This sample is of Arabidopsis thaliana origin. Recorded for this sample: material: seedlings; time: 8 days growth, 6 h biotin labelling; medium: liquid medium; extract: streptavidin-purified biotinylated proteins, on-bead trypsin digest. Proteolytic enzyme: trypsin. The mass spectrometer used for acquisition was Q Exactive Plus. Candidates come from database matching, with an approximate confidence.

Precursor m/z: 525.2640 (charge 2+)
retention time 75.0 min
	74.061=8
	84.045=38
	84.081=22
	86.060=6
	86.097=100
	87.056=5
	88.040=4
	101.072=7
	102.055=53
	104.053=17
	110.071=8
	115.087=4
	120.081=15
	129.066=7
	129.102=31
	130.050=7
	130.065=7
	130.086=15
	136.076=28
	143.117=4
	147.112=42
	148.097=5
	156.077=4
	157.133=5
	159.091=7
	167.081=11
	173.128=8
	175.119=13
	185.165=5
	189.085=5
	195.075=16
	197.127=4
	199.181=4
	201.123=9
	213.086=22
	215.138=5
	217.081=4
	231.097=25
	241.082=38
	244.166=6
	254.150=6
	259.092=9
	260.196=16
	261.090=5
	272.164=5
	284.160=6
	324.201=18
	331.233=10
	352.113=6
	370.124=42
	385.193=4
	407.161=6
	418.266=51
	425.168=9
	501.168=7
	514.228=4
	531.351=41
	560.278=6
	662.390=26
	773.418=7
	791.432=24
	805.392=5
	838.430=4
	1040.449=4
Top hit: EEEMLSAIK
Assignment confidence: 0.99
Monoisotopic mass: 1048.5111 Da | Cleavages seen: 7 of 8 | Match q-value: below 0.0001 | Observed mass: 1048.513 Da
Assigned peaks: 147.112: y1, 260.196: y2, 331.233: y3, 418.266: y4, 531.351: y5, 662.390: y6, 791.432: y7, 259.092: b2, 129.102: y1-H2O, 130.086: y1-NH3, 201.123: y4-NH3 2+, 773.418: y7-H2O, 241.082: b2-H2O, 370.124: b3-H2O, 501.168: b4-H2O, 102.055: a1, 231.097: a2, 261.090: int. EM, 84.045: immonium E-H2O, 84.081: immonium K-NH3, 86.097: immonium L/I, 104.053: immonium M